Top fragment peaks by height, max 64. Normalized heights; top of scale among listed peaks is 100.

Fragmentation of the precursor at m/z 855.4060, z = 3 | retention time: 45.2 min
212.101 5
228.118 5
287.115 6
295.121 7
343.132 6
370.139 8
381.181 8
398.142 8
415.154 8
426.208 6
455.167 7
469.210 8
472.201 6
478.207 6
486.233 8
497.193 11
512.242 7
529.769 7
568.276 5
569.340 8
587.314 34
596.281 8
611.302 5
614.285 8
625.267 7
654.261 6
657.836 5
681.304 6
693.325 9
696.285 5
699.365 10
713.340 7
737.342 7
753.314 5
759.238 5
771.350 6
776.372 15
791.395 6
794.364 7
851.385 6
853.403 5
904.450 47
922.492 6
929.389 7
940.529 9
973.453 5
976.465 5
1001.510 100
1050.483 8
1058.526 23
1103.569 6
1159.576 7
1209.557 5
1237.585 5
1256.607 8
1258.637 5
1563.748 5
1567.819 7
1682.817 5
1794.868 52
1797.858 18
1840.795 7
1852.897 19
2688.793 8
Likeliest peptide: GNDGAVGAAGPP[Oxidation]GP[Oxidation]TGPTGPP[Oxidation]GFP[Oxidation]GAAGAK (confidence 15%) or GNDGAVGAAGP[Oxidation]P[Oxidation]GPTGPTGPP[Oxidation]GFP[Oxidation]GAAGAK (confidence 15%) or GNDGAVGAAGPP[Oxidation]GPTGP[Oxidation]TGPP[Oxidation]GFP[Oxidation]GAAGAK (confidence 5%)
Precursor neutral mass: 2563.196 Da
Ion assignments for the leading candidate:
587.31	y7
791.40	y9
904.45	y10
1001.51	y11
1058.53	y12
529.77	y12++
1159.58	y13
1256.61	y14
1794.87	y20
415.15	b5
497.19	b6-NH3
625.27	b8-NH3
696.29	b9-NH3
753.31	b10-NH3

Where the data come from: The sample material stems from Rattus norvegicus. Proteolysis: trypsin. The experiment used impact II as its mass spectrometer.